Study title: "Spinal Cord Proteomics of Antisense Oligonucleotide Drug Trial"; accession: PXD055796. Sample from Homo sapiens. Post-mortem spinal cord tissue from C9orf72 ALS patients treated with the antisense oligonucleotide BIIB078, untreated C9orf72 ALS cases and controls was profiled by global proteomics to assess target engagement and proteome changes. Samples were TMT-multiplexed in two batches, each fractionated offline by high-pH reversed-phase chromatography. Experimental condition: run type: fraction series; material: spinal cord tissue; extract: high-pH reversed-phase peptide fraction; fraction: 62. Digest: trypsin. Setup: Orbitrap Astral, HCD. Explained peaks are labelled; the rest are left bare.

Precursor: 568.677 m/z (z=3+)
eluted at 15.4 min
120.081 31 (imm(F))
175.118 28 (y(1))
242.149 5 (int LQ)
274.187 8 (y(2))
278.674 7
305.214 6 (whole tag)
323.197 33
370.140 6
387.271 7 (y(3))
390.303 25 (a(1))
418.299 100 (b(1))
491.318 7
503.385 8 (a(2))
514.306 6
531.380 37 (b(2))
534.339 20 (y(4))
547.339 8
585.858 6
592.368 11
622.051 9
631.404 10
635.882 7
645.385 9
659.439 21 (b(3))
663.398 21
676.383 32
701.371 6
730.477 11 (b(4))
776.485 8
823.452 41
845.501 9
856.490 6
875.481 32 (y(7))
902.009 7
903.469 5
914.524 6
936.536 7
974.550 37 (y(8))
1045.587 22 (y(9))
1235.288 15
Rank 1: (tmtpro)-ILQAVN(-nh3)FPFLVR
Confidence: 70%
Competing matches: -
Neutral mass: 1703.009 Da